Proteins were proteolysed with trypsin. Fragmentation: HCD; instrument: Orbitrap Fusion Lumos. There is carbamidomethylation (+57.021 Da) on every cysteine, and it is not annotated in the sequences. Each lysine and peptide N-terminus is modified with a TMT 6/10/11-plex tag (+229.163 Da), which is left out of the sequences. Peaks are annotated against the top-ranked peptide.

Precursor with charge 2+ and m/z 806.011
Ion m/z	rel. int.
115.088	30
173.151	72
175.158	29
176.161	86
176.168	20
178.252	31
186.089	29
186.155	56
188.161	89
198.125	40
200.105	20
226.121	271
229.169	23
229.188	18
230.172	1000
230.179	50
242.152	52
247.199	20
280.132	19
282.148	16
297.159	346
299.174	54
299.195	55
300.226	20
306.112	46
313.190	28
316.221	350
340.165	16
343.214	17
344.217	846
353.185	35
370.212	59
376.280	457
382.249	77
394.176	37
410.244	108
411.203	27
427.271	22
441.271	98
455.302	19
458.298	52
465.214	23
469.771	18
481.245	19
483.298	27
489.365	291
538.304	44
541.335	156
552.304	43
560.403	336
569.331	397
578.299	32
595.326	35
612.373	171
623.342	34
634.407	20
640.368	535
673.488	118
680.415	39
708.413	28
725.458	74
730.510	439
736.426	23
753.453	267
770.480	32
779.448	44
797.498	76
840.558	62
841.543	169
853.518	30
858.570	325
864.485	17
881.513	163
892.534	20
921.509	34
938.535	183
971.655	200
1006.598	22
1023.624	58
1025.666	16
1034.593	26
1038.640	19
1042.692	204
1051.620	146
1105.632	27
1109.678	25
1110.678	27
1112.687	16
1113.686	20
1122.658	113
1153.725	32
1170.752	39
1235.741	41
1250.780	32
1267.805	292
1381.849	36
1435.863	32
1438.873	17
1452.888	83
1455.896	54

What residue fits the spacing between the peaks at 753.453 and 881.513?
gap=128.060; residue=glutamine (Q); residue mass=128.059

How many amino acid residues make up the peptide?
Length: 11 residues.

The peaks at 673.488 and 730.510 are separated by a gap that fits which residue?
With a residue mass of 57.021, glycine (G) matches the gap of 57.022.

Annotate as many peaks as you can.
{"376.280": "y1", "489.365": "y2", "560.403": "y3", "673.488": "y4", "730.510": "y5", "858.570": "y6", "971.655": "y7", "1042.692": "y8", "1170.752": "y9", "1267.805": "y10", "634.407": "y10++", "344.217": "b1", "441.271": "b2", "569.331": "b3", "640.368": "b4", "753.453": "b5", "881.513": "b6", "938.535": "b7", "1051.620": "b8", "1122.658": "b9", "1235.741": "b10", "841.543": "y6-NH3", "1025.666": "y8-NH3", "1153.725": "y9-NH3", "1250.780": "y10-NH3", "552.304": "b3-NH3", "623.342": "b4-NH3", "736.426": "b5-NH3", "864.485": "b6-NH3", "921.509": "b7-NH3", "1034.593": "b8-NH3", "1105.632": "b9-NH3", "316.221": "a1", "541.335": "a3", "612.373": "a4", "725.458": "a5", "853.518": "a6", "1023.624": "a8", "797.498": "p-NH3++", "186.089": "internal QG", "198.125": "internal PQ-CO", "200.105": "internal QA", "226.121": "internal PQ", "242.152": "internal IQ", "297.159": "internal PQA", "299.174": "internal IQG", "313.190": "internal QAI", "370.212": "internal AIQG", "410.244": "internal PQAI", "538.304": "internal PQAIQ", "595.326": "internal PQAIQG", "230.172": "cleaved tag"}

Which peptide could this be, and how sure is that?
NPQAIQGLALK, 0.99

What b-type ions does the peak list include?
b1, b2, b3, b4, b5, b6, b7, b8, b9 and b10.

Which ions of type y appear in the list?
y1, y2, y3, y4, y5, y6, y7, y8, y9 and y10.

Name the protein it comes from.
Hydantoinase/oxoprolinase (Dhaf_2734, B8FWE8), residues 369 to 379.